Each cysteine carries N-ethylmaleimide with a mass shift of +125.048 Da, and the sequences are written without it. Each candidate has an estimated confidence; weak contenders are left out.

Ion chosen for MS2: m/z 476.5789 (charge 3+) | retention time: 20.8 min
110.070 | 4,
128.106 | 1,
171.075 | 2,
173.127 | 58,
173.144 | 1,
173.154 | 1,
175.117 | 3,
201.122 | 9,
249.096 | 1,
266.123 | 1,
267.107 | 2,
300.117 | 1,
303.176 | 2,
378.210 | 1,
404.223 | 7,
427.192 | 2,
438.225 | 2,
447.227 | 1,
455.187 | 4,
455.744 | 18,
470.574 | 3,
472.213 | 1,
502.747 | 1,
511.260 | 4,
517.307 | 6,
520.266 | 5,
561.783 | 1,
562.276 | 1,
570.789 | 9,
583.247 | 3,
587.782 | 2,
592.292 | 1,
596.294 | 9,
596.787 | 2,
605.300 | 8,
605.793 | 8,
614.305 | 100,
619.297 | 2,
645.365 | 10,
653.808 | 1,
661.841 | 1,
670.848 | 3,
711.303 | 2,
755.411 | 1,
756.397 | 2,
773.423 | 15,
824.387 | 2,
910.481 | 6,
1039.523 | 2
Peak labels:
H immonium	110.070
a2	173.127
y1	175.117
b2	201.122
internal EH-H2O	249.096
internal HQ	266.123
internal EH	267.107
y2	303.176
y6-H2O²⁺	378.210
y3	404.223
y7-NH3²⁺	447.227
internal STEH	455.187
y7²⁺	455.744
precursor-H2O³⁺	470.574
y8-H2O²⁺	511.260
y4	517.307
y8²⁺	520.266
y9-H2O²⁺	561.783
y9-NH3²⁺	562.276
y9²⁺	570.789
y10-H2O²⁺	605.300
y10-NH3²⁺	605.793
y10²⁺	614.305
y5	645.365
y11-H2O²⁺	661.841
y11²⁺	670.848
y6-H2O	755.411
y6-NH3	756.397
y6	773.423
y7	910.481
y8	1039.523
Proposed peptides: {"SLSTEHQQLTQR": 0.99}
Molecular formula: C58H98N20O22
Matched intensity: 89%
Bonds covered: 11 of 11
Stretches of unproven order: none

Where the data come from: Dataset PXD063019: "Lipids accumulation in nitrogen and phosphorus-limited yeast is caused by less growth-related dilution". The study's record names Yarrowia lipolytica and Rhodotorula toruloides. Sample details: strain: IFO0880; material: cells; method: label-free data-dependent acquisition, Orbitrap Fusion Lumos. The sample was digested using trypsin. Fragmentation used: HCD.